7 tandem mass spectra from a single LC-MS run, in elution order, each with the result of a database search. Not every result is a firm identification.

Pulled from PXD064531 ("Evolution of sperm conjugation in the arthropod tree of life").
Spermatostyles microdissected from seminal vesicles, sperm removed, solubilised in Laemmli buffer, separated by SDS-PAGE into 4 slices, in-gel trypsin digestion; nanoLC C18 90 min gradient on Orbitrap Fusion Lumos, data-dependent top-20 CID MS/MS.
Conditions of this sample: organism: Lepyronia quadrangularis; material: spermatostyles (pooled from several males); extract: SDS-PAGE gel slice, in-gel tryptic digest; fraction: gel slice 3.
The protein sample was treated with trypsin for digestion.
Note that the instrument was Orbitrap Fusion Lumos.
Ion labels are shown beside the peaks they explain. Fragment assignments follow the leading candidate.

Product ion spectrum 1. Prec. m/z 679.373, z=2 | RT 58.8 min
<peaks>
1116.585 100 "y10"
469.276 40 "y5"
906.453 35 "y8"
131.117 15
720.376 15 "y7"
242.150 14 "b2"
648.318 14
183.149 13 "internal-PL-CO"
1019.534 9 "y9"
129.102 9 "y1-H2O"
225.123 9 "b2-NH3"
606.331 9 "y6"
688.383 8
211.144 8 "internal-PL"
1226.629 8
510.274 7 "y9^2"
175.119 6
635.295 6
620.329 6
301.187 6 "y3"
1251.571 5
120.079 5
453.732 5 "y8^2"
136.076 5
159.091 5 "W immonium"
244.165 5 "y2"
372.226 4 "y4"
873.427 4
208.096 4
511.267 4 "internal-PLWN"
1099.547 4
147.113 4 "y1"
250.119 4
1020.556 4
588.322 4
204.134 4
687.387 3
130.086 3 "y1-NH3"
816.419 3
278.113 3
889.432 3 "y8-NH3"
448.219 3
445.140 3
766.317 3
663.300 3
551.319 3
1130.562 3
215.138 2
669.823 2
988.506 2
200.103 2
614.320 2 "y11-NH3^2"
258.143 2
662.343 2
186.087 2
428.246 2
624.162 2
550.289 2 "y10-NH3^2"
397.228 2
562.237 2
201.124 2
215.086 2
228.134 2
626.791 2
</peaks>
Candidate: LQPLWNHPAGPK
Estimated probability: 0.99
PTMs: none; Calculated mass: 1356.7303 Da; Backbone bonds with an ion: 10 of 11; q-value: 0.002; Source protein: Mitochondrial pyruvate carrier (g.24848, A0A1B6EIL0)

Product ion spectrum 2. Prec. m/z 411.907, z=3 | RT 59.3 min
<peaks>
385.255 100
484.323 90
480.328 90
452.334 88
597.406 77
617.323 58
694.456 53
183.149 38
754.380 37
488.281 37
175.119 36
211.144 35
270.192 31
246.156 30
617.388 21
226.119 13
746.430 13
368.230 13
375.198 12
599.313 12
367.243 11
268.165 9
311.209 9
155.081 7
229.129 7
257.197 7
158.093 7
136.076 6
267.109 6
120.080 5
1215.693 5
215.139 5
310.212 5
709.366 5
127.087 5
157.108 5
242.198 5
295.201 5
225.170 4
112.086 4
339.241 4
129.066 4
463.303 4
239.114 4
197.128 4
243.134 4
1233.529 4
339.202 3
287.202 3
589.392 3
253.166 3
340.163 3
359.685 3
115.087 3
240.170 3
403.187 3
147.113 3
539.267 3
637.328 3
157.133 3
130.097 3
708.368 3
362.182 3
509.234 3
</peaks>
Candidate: no confident match

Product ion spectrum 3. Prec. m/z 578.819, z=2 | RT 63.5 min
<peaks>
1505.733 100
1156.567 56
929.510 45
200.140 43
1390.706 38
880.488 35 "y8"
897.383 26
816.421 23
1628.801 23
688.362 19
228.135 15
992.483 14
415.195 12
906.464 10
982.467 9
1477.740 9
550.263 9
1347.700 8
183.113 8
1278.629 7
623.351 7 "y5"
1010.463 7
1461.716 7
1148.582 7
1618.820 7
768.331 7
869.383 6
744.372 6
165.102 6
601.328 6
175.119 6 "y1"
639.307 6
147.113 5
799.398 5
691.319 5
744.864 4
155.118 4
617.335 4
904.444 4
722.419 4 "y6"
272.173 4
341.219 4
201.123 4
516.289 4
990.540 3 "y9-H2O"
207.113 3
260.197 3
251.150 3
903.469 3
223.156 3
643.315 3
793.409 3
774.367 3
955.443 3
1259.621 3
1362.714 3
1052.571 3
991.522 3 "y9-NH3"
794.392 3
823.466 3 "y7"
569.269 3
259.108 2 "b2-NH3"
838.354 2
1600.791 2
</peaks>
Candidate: FQGTVYLTAR with an M+1 precursor
Estimated probability: 0.70
Competing matches: another sequence or form - 0.30

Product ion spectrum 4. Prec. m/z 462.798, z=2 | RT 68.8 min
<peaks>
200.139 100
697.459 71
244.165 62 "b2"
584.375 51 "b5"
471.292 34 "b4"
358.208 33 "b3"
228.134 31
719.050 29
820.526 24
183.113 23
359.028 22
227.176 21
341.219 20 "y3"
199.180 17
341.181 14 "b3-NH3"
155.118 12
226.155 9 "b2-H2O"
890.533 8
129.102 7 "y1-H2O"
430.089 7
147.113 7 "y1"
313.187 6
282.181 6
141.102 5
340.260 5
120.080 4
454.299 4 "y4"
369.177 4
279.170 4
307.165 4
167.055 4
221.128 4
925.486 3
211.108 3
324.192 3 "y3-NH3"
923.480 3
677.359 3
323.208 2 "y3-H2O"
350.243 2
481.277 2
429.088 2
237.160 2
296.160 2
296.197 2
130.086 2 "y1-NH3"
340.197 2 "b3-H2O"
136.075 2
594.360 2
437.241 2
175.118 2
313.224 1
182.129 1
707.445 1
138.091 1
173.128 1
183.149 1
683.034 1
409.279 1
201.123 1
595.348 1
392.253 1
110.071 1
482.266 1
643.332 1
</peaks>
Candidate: K[+14.0157]TNILPPK
Estimated probability: 0.80
Competing matches: another sequence or form - 0.20

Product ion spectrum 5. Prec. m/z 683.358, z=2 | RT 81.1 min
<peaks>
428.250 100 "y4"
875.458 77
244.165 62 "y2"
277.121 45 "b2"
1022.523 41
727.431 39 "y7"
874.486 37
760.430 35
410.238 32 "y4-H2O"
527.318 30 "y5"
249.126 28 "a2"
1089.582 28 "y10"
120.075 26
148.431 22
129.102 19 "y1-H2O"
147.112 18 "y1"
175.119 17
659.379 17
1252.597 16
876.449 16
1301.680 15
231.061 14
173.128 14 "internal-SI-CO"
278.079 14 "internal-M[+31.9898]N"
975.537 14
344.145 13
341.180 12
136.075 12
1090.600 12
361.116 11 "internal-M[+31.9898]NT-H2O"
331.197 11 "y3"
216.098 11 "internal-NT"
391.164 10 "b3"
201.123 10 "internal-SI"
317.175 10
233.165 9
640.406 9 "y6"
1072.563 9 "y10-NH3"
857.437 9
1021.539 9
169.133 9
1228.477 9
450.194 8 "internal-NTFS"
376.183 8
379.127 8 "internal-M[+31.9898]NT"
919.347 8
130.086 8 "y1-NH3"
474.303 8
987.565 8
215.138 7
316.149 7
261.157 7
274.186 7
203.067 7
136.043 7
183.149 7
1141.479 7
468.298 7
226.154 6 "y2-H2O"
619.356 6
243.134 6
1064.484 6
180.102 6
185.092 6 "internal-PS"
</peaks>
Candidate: IM[+31.9898]NTFSIVPSPK
Estimated probability: 0.85
Competing matches: another sequence or form - 0.15
PTMs: dioxidation on M2; Calculated mass: 1364.7010 Da; Backbone bonds with an ion: 9 of 11; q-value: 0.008; Source protein: Tubulin beta chain (g.28965, A0A1B6FQ04)

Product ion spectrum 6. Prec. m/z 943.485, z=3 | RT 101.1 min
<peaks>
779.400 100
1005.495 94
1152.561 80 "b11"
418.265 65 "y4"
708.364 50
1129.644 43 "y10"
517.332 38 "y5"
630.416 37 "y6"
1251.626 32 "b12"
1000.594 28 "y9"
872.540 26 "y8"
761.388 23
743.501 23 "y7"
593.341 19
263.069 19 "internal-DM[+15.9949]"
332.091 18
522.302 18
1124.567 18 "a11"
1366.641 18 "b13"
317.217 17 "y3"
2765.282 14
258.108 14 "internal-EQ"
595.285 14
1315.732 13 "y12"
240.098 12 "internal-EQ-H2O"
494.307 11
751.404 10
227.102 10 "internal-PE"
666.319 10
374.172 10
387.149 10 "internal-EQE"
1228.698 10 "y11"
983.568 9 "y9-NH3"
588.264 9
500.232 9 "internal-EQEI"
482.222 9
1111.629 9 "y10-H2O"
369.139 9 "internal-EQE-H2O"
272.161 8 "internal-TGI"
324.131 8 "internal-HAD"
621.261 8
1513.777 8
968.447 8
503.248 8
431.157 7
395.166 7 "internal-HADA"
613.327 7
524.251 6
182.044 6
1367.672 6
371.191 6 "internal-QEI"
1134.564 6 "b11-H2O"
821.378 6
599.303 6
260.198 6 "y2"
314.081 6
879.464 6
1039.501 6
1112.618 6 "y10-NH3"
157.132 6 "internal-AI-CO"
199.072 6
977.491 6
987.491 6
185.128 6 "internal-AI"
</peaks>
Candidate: YAAIHADAPELVDM[+15.9949]SVEQEILVTGIK
Estimated probability: 0.75
Competing matches: another sequence or form - 0.25

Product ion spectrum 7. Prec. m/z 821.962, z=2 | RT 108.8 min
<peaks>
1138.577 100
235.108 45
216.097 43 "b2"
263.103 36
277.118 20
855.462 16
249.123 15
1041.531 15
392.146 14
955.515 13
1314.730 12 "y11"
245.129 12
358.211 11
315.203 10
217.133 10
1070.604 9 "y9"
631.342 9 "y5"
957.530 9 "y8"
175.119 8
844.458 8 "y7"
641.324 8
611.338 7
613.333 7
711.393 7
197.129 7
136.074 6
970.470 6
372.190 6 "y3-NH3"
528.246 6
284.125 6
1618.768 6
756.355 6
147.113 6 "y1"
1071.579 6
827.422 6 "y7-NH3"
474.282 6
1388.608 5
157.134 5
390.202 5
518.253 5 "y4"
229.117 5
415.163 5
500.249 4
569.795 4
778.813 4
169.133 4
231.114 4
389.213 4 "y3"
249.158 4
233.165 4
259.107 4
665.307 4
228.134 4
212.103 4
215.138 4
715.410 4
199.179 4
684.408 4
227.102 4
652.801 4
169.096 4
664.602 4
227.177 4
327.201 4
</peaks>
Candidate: TNIPFLLNVLQ[+0.9840]NQK
Estimated probability: 0.85
Competing matches: TNIPFLLNVLQNQ[+0.9840]K - 0.05
Localization is not certain.
PTMs: deamidation on Q11; Calculated mass: 1641.9090 Da; Backbone bonds with an ion: 9 of 13